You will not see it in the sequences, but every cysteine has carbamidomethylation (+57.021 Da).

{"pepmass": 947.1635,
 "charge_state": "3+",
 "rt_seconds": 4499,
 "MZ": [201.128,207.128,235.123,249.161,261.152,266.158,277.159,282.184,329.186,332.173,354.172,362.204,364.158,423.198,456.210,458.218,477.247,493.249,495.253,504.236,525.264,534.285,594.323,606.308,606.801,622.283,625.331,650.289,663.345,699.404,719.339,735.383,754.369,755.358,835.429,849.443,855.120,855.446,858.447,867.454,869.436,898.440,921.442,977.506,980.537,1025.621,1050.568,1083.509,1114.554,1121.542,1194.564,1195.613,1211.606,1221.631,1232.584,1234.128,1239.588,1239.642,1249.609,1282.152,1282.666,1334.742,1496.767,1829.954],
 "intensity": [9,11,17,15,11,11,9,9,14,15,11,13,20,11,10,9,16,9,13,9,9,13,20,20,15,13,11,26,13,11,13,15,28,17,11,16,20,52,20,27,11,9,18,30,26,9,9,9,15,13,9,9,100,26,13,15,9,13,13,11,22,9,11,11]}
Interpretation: YLPPATQVCLISATLPHEILEMTNK (prob. 90%)
Modified residues: only the fixed ones | Molecular formula: C127H207N31O38S2 | Calculated monoisotopic mass: 2838.4660 Da | Intensity explained: 39% | Backbone bonds with an ion: 10 of 24 | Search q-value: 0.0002 | Neutral mass: 2838.469 Da
Fragment annotation: a2 (249.161), y2 (261.152), b2 (277.159), y3 (362.204), internal PHE (364.158), internal LPHE (477.247), y4 (493.249), internal PPATQ (495.253), internal PPATQV (594.323), y10^2 (606.308), y5 (622.283), b6-H2O (625.331), y6 (735.383), b7-NH3 (754.369), y8 (977.506), y9 (1114.554), y10-NH3 (1194.564), y10 (1211.606), b22^2 (1239.642), y23^2 (1282.152), y13 (1496.767)

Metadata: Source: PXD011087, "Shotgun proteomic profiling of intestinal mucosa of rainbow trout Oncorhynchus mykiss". The sample was prepared from Oncorhynchus mykiss. Sample details: material: posterior intestinal mucosa; treatment: mock exposure (sterile tryptic soya broth); time: 3 days post exposure; extract: FASP tryptic digest. The digestion used trypsin. Note that the instrument was TripleTOF 5600.